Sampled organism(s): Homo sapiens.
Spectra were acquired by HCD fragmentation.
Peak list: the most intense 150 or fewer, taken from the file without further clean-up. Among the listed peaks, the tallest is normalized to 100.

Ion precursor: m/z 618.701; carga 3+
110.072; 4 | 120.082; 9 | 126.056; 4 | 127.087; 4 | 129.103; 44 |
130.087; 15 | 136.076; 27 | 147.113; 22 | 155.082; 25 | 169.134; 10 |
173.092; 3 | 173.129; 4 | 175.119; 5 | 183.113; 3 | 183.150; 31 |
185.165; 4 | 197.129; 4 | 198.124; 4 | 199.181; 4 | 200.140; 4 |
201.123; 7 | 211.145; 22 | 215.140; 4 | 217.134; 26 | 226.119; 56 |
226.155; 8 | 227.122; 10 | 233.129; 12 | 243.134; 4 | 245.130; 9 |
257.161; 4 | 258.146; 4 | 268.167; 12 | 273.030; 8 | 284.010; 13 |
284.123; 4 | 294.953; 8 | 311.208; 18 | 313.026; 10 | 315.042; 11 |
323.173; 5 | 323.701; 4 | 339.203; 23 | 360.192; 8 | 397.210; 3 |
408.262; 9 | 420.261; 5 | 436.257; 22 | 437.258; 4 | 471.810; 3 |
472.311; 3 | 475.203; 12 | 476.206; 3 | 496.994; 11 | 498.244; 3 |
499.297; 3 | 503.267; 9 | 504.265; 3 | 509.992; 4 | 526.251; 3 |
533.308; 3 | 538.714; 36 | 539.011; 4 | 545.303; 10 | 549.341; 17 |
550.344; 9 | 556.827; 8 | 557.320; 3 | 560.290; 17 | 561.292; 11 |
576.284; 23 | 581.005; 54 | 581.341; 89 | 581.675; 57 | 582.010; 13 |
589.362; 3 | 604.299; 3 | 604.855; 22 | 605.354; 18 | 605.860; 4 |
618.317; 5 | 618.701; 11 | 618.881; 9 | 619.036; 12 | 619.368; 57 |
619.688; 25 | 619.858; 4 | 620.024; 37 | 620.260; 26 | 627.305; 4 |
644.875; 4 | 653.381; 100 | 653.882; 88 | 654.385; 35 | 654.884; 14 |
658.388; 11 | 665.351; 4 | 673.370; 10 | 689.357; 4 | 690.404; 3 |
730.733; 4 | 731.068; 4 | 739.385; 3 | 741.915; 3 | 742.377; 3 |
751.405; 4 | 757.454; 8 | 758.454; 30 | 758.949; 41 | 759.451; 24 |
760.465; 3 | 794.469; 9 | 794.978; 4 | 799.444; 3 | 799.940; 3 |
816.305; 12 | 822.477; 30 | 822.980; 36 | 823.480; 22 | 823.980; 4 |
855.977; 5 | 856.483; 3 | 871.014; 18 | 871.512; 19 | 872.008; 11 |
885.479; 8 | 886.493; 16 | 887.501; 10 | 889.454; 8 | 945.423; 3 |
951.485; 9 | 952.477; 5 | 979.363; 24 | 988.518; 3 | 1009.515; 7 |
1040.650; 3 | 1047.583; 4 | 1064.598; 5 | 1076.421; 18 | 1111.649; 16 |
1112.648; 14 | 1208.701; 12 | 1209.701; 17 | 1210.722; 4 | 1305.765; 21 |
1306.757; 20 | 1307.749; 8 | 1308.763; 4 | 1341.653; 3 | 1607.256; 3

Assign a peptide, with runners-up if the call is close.
1. LPGAPLPPPKEVINGNIK, probability 99%

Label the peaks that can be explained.
147.113 (y1+), 545.303 (y5+), 658.388 (y6+), 757.454 (y7+), 886.493 (y8+), 1111.649 (y10+), 1208.701 (y11+), 604.855 (y11++), 1305.765 (y12+), 653.381 (y12++), 758.454 (y14++), 822.477 (y16++), 871.014 (y17++), 581.005 (y17+++), 211.145 (b2+), 268.167 (b3+), 339.203 (b4+), 436.257 (b5+), 549.341 (b6+), 129.103 (y1-H2O+), 130.087 (y1-NH3+), 644.875 (y12-NH3++), 183.150 (a2+), 311.208 (a4+), 408.262 (a5+), 618.701 (parent+++), 226.119 (int. PGA), 323.173 (int. PGAP), 420.261 (int. PPPK), 533.308 (int. PGAPLP), 227.122 (int. PGA isotope), 437.258 (b5+ isotope), 550.344 (b6+ isotope), 581.341 (y17+++ isotope), 581.675 (y17+++ 2nd isotope), 582.010 (y17+++ 3rd isotope), 605.354 (y11++ isotope), 605.860 (y11++ 2nd isotope), 619.036 (parent+++ isotope), 653.882 (y12++ isotope), 654.385 (y12++ 2nd isotope), 654.884 (y12++ 3rd isotope), 758.949 (y14++ isotope), 759.451 (y14++ 2nd isotope), 822.980 (y16++ isotope), 823.480 (y16++ 2nd isotope), 823.980 (y16++ 3rd isotope), 871.512 (y17++ isotope), 872.008 (y17++ 2nd isotope), 887.501 (y8+ isotope), 1112.648 (y10+ isotope), 1209.701 (y11+ isotope), 1306.757 (y12+ isotope), 1307.749 (y12+ 2nd isotope), 1308.763 (y12+ 3rd isotope)